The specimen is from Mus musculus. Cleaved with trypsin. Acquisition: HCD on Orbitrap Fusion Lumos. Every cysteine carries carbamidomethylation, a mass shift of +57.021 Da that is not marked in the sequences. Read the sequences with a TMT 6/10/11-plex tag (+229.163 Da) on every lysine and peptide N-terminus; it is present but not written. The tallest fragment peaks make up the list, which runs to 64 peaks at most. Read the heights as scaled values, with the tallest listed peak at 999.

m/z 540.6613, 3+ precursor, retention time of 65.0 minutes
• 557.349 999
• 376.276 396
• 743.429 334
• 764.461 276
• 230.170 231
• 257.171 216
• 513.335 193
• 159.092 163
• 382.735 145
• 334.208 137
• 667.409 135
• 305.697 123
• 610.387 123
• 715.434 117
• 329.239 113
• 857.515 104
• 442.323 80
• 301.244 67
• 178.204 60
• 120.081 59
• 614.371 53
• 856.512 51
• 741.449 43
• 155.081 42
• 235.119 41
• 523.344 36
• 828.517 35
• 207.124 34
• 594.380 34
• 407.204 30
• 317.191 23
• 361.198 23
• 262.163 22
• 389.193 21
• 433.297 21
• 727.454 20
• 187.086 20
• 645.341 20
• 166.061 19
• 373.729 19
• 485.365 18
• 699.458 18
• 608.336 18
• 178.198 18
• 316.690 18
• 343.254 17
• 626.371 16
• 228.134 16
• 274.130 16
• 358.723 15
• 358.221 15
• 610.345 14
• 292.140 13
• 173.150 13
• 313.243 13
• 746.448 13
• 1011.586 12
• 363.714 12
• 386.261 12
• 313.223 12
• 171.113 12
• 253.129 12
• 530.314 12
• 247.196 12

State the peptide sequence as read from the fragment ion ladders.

The precursor m/z of 540.6613 at charge 3+ translates to a neutral mass of 1618.962 Da.

The y-ion series, read from the C-terminus, with a start of 19.018 (water plus a proton):
y1 376.276: +357.258 = K(+229.16)
y2 513.335: +137.059 = H
y3 610.387: +97.052 = P
y4 667.409: +57.022 = G
y5 764.461: +97.052 = P
Interval from the last y ion to the full peptide (MH+): 855.51 = an open gap

In the b series, reading runs from the N-terminus and begins at a proton (1.007):
b1 329.239: +328.232 = V with the terminal +229.16
b2 442.323: +113.084 = L/I
b3 557.349: +115.026 = D
b4 743.429: +186.080 = W
b5 856.512: +113.083 = L/I

The peptide in the match is VLDWIPGPHK, at 1618.960 Da by calculation. Note that the steps do not separate L from I.

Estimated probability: 0.99
Fragment matches: 376.276 -> y1; 513.335 -> y2; 257.171 -> y2++; 610.387 -> y3; 305.697 -> y3++; 667.409 -> y4; 334.208 -> y4++; 764.461 -> y5; 382.735 -> y5++; 329.239 -> b1; 442.323 -> b2; 557.349 -> b3; 743.429 -> b4; 856.512 -> b5; 301.244 -> a1; 715.434 -> a4; 828.517 -> a5; 155.081 -> int(PG); 207.124 -> int(PH-CO); 235.119 -> int(PH); 292.140 -> int(GPH); 389.193 -> int(PGPH); 159.092 -> W immonium; 230.170 -> tag ion